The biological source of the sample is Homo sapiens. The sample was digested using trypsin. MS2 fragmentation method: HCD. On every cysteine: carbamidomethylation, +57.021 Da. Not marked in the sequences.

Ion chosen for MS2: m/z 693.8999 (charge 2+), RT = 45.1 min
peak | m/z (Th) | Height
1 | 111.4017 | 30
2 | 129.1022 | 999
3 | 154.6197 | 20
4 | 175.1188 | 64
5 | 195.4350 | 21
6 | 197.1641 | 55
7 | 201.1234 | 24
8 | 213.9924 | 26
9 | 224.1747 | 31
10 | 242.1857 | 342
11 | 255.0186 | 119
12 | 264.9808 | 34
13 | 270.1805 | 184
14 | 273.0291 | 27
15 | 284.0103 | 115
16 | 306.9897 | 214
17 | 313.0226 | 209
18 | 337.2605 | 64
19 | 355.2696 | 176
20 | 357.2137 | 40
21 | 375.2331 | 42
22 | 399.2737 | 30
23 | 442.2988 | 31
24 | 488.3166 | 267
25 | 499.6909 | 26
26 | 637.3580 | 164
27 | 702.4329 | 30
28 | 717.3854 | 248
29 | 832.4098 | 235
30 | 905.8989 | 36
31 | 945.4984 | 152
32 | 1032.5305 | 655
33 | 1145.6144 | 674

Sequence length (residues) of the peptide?
Residue count: 12.

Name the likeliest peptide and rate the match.
IKISLDNDISIR
Confidence in the match: near certain

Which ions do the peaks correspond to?
y1 at 175.12, internal IS at 201.12, b2-H2O at 224.17, b2 at 242.19, b3-H2O at 337.26, b3 at 355.27, y3 at 375.23, b4 at 442.30, y4 at 488.32, y11++ at 637.36, y6 at 717.39, y7 at 832.41, y8 at 945.50, y9 at 1032.53, y10 at 1145.61

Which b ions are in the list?
b2, b3 and b4.